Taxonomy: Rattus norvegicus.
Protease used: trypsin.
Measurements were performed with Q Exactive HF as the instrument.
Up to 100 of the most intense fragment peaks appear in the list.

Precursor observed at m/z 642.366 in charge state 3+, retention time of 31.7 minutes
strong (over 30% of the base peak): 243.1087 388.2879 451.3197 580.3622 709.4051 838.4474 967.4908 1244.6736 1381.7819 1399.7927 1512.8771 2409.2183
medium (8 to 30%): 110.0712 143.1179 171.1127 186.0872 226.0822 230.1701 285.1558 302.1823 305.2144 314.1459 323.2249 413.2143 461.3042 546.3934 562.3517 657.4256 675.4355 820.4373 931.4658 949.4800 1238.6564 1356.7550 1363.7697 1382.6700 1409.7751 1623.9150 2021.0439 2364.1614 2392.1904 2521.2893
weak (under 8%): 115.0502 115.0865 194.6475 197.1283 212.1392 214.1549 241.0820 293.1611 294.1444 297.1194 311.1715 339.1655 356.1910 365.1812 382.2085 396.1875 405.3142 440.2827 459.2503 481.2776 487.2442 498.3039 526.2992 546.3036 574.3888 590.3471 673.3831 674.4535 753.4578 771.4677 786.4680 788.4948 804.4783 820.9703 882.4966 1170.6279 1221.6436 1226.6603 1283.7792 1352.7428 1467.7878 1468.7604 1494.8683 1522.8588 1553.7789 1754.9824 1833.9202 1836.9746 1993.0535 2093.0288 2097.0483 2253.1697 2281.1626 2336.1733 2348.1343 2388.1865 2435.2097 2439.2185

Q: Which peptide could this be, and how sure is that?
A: VANQIK(tmtpro)EEEEK(tmtpro)
P(correct): 0.99

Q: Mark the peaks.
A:
451.3197 → y1
580.3622 → y2
709.4051 → y3
838.4474 → y4
967.4908 → y5
1399.7927 → y6
1512.8771 → y7
820.9703 → y8(2+)
1754.9824 → y9
171.1127 → b2
285.1558 → b3
413.2143 → b4
526.2992 → b5
562.3517 → y2-H2O
820.4373 → y4-H2O
949.4800 → y5-H2O
1381.7819 → y6-H2O
1494.8683 → y7-H2O
1623.9150 → y8-NH3
396.1875 → b4-NH3
143.1179 → a2
498.3039 → a5
186.0872 → internal-AN
243.1087 → internal-NQ
314.1459 → internal-ANQ
356.1910 → internal-NQI
546.3934 → internal-IK(tmtpro)
657.4256 → internal-IK(tmtpro)E-H2O
674.4535 → internal-QIK(tmtpro)
675.4355 → internal-IK(tmtpro)E
788.4948 → internal-NQIK(tmtpro)
804.4783 → internal-IK(tmtpro)EE
305.2144 → tag ion

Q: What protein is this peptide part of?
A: SEC23-interacting protein (Sec23ip, A6IA18), residues 904 to 914.

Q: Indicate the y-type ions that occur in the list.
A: y1, y2, y3, y4, y5, y6, y7, y8 and y9.

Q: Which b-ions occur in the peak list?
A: b2, b3, b4 and b5.